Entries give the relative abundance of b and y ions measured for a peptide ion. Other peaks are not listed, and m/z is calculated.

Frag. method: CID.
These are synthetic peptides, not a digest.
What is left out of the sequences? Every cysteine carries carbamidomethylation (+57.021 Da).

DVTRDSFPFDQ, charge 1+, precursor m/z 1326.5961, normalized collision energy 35
{472.251, 1} = b4
{506.225, 2} = y4
{587.278, 4} = b5
{674.310, 1} = b6
{821.379, 2} = b7
{1065.500, 10} = b9
{1112.501, 1} = y9
{1180.527, 100} = b10
{1211.569, 18} = y10

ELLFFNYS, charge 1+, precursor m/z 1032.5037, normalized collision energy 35
{503.286, 6} = b4
{530.225, 11} = y4
{650.355, 23} = b5
{677.293, 18} = y5
{764.398, 20} = b6
{790.377, 16} = y6
{927.461, 100} = b7

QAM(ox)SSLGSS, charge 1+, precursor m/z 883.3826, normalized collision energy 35
{347.138, 5} = b3
{363.187, 2} = y4
{434.170, 6} = b4
{450.219, 4} = y5
{521.202, 7} = b5
{537.251, 4} = y6
{634.286, 50} = b6
{684.287, 9} = y7
{691.308, 35} = b7
{755.324, 3} = y8
{778.340, 100} = b8

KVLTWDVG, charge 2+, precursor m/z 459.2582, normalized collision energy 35
{175.108, 6} = y2
{228.171, 2} = b2
{290.135, 8} = y3
{341.255, 21} = b3
{372.208, 9} = b6^2
{421.742, 100} = b7^2
{442.302, 16} = b4
{476.214, 9} = y4
{577.262, 19} = y5
{628.382, 23} = b5
{690.346, 4} = y6
{743.409, 66} = b6
{842.477, 9} = b7

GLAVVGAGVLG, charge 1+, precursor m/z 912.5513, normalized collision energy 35
{440.287, 2} = b5
{473.272, 5} = y6
{497.308, 2} = b6
{568.345, 6} = b7
{572.340, 6} = y7
{625.367, 14} = b8
{671.409, 2} = y8
{724.435, 70} = b9
{742.446, 1} = y9
{837.519, 100} = b10

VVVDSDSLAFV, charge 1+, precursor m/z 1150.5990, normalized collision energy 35
{500.271, 5} = b5
{615.298, 3} = b6
{702.330, 4} = b7
{738.367, 1} = y7
{815.415, 24} = b8
{853.394, 2} = y8
{886.452, 54} = b9
{952.462, 2} = y9
{1033.520, 100} = b10
{1051.531, 3} = y10

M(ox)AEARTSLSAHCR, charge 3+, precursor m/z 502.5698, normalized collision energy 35
{219.080, 10} = b2
{236.608, 13} = y3^2
{272.126, 7} = y4^2
{315.642, 17} = y5^2
{335.150, 13} = y2
{348.122, 7} = b3
{372.185, 7} = y6^2
{382.174, 7} = b7^2
{415.701, 7} = y7^2
{438.716, 7} = b8^2
{466.224, 13} = y8^2
{472.209, 100} = y3
{543.246, 17} = y4
{544.275, 10} = y9^2
{579.793, 27} = y10^2
{586.280, 7} = b11^2
{630.278, 40} = y5
{644.315, 80} = y11^2
{666.295, 3} = b12^2
{676.308, 3} = b6
{679.833, 40} = y12^2
{743.362, 7} = y6
{763.340, 10} = b7
{876.424, 10} = b8